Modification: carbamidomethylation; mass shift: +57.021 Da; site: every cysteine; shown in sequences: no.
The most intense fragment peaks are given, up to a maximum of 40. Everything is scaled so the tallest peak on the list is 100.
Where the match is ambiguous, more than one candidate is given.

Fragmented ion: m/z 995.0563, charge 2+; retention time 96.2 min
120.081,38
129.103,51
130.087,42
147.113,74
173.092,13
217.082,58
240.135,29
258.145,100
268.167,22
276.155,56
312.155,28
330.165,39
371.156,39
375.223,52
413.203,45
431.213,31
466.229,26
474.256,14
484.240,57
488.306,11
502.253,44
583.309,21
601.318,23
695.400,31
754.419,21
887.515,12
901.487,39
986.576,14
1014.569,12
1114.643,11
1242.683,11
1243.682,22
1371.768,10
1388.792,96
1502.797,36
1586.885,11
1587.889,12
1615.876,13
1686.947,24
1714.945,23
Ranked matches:
1) TDLTAVPASRGITAFIVEK 0.99
Mods: none
Theoretical neutral mass: 1988.0942 Da
Precursor error: +1.9 ppm
Share of listed intensity explained: 71%
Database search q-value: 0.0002
Observed mass: 1988.098 Da
Explained peaks: {"120.08": "F immonium", "129.10": "y1-H2O", "130.09": "y1-NH3", "147.11": "y1", "173.09": "TA internal", "217.08": "b2", "258.15": "y2-H2O", "268.17": "AVP internal", "276.16": "y2", "312.16": "b3-H2O", "330.17": "b3", "375.22": "y3", "413.20": "b4-H2O", "431.21": "b4", "474.26": "a5", "484.24": "b5-H2O", "488.31": "y4", "502.25": "b5", "583.31": "b6-H2O", "601.32": "b6", "1371.77": "y13-NH3", "1388.79": "y13"}

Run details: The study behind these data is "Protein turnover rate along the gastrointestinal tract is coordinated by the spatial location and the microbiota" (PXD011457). The sample is from Mus musculus. Sample conditions: fraction: SAX fraction pH 11. Proteolysis: trypsin. Fragmentation was carried out by HCD.